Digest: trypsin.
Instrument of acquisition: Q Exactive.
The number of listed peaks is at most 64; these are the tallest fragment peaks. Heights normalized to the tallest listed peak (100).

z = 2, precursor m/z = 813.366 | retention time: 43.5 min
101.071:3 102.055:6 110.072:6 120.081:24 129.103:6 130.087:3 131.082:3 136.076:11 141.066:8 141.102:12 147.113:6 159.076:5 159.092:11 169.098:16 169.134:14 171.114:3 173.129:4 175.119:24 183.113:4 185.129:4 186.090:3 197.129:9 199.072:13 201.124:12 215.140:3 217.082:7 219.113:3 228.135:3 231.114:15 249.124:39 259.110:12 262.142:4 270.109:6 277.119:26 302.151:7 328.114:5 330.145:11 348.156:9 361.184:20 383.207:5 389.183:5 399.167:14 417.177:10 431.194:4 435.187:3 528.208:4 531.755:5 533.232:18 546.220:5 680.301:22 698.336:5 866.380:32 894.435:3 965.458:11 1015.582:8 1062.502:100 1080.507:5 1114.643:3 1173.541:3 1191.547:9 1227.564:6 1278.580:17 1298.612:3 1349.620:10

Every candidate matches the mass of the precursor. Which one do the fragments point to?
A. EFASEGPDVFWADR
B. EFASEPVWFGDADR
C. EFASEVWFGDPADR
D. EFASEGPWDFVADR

Answer: B

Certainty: very high
Ion assignments: y1 (175.119), y3 (361.184), y5 (533.232), y6 (680.301), y7 (866.380), y8 (965.458), y9 (1062.502), y9++ (531.755), y10 (1191.547), y11 (1278.580), y12 (1349.620), b2 (277.119), b3 (348.156), b4 (435.187), y10-H2O (1173.541), b2-H2O (259.110), b3-H2O (330.145), b4-H2O (417.177), b5-H2O (546.220), a1 (102.055), a2 (249.124), internal AS-CO (131.082), internal AS-H2O (141.066), internal AS (159.076), internal PV-CO (169.134), internal PV (197.129), internal SE-H2O (199.072), internal SE (217.082), internal FA (219.113), internal PVW (383.207), immonium F (120.081), immonium W (159.092)